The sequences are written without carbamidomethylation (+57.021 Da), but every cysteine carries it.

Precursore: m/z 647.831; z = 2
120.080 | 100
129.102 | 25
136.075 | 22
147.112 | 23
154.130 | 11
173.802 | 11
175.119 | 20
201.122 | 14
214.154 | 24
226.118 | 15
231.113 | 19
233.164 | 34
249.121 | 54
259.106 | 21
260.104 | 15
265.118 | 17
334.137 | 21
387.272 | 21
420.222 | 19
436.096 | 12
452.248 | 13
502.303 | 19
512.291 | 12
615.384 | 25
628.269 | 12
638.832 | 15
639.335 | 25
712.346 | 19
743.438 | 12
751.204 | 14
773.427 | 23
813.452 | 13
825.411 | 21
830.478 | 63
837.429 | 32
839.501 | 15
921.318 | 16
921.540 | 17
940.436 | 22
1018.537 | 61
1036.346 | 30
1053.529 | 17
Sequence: EFGMSQIDVLR
Assignment confidence: 90%
PTMs: none | Elemental formula: C56H91N15O18S | Matched intensity: 45% | Backbone bonds with an ion: 8 of 10 | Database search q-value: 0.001 | From protein: VPS35 endosomal protein sorting factor-like (CELE_F26G1.1, Q19833) | Organism: Caenorhabditis elegans | Precursor neutral mass: 1293.647 Da | Residues the ladder does not order: E1-F2, V9-L10
Interpreted peaks:
120.080  imm F
175.119  y1+
249.121  a2+
259.106  b2-H2O+
334.137  b3+
387.272  y3+
502.303  y4+
615.384  y5+
638.832  prec-H2O++
743.438  y6+
813.452  y7-NH3+
830.478  y7+
1018.537  y9+

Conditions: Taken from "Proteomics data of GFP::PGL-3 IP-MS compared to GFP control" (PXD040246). Sample origin: Caenorhabditis elegans. Conditions of this sample: material: embryos; treatment: heat stress (26 °C); extract: GFP-Trap immunoprecipitation. The digest was prepared with trypsin. Acquisition: HCD on Orbitrap Exploris 480.